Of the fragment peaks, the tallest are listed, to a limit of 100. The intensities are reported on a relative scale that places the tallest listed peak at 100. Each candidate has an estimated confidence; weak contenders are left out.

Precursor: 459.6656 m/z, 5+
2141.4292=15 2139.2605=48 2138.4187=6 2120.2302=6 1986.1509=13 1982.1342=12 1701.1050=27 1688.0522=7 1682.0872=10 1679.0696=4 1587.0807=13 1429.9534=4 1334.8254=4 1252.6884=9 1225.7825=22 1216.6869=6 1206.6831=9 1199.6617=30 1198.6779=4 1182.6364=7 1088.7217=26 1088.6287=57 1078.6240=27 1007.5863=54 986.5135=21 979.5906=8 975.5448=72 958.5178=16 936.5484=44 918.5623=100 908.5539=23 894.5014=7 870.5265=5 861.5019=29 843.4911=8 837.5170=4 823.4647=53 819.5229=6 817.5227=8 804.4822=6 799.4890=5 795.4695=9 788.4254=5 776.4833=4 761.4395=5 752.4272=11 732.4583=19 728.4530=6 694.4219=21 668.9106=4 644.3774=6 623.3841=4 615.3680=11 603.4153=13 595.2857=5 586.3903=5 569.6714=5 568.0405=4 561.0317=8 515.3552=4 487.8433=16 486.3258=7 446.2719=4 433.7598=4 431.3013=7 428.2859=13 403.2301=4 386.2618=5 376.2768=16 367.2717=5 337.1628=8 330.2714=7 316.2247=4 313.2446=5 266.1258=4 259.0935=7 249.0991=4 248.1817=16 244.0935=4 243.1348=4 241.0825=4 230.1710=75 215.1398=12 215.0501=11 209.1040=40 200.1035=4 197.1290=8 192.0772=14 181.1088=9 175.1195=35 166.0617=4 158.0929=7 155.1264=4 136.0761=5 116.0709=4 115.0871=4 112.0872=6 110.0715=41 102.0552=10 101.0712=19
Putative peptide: AHQK[TMT6plex]ELAAQLNEEAK[TMT6plex]R (confidence 0.99)
Elemental formula: C93[13C]8H170N28[15N]2O30
Theoretical neutral mass: 2293.2908 Da
Share of listed intensity explained: 58%
Cleavages seen: 13 of 15
Taxon: Homo sapiens
Measured neutral mass: 2293.292 Da
Ion assignments:
intact tag: 230.1710
y6: 975.5448
y7: 1088.6287
b7: 1007.5863
b5: 823.4647
b6: 936.5484
imm(H): 110.0715
b2: 209.1040
y1: 175.1195
y8-NH3: 1199.6617
y5: 861.5019
b8: 1078.6240
a6: 908.5539
b4: 694.4219
imm(Q): 101.0712
y4: 732.4583
y6-NH3: 958.5178
y3: 603.4153
EL-CO internal: 215.1398
QK[TMT6plex]E internal: 615.3680
HQK[TMT6plex]E internal: 752.4272
imm(E): 102.0552
b9: 1206.6831
a5: 795.4695
a2: 181.1088
b3: 337.1628
y5-H2O: 843.4911
a7: 979.5906
EE internal: 259.0935
QK[TMT6plex] internal: 486.3258
y1-NH3: 158.0929
y8: 1216.6869
QK[TMT6plex]EL internal: 728.4530
imm(R-NH3): 112.0872
y3-NH3: 586.3903
HQK[TMT6plex] internal: 623.3841
AQ internal: 200.1035
b5-H2O^2+: 403.2301
y8-H2O: 1198.6779
NE internal: 244.0935
y2-NH3: 515.3552
EL internal: 243.1348
HQ internal: 266.1258
EE-H2O internal: 241.0825

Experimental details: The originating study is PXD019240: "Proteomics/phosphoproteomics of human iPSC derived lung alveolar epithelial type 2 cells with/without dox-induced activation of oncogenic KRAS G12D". The sample material stems from Homo sapiens. Experimental condition: strain: iPSC line with NKX2-1 GFP and SFTPC tdTomato reporters; material: iPSC-derived alveolar epithelial type 2 cells; genotype: doxycycline-inducible KRAS G12D in AAVS1; extract: whole proteome; tmt mix: doxycycline vs vehicle. Protein cleavage by trypsin. Which instrument? Q Exactive HF-X. Fragment peaks have been charge-reduced to 1+ wherever their charge could be determined.